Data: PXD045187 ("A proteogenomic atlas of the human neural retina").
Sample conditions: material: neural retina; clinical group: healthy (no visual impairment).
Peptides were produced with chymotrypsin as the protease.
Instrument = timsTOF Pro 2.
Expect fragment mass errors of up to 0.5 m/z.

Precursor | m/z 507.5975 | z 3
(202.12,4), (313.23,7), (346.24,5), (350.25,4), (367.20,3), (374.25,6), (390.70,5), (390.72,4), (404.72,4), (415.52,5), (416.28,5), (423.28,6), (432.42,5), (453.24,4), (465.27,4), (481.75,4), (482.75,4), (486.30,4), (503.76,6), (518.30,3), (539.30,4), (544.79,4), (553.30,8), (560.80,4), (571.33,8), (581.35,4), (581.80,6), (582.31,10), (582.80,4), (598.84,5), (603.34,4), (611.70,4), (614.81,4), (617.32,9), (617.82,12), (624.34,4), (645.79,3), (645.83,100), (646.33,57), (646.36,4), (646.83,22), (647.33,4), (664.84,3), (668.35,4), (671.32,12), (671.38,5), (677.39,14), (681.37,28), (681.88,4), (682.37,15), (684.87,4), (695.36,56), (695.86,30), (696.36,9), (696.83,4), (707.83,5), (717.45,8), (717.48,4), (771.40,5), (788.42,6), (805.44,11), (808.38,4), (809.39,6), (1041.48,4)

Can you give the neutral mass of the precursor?
1519.771 Da, from (m/z − 1.00728) × 3.

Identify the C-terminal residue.
Residue: leucine or isoleucine (L/I).

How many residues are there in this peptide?
Number of residues: 15.

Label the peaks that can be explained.
y14^2 = 717.45; b6 = 671.32; b7 +H = 808.38; b7^2 = 404.72; b8^2 +P = 453.24; b9^2 +T = 503.76; b10^2 +V = 553.30; b11^2 +G = 581.80; b12^2 +A = 617.32; b13^2 +G = 645.83; b14^2 +V = 695.36; b5-17 = 539.30

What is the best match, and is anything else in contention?
1) SRQSPDHPTVGAGVL | confident, 99%

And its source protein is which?
Microtubule-associated protein 1B (MAP1B, P46821), residues 1663 to 1677.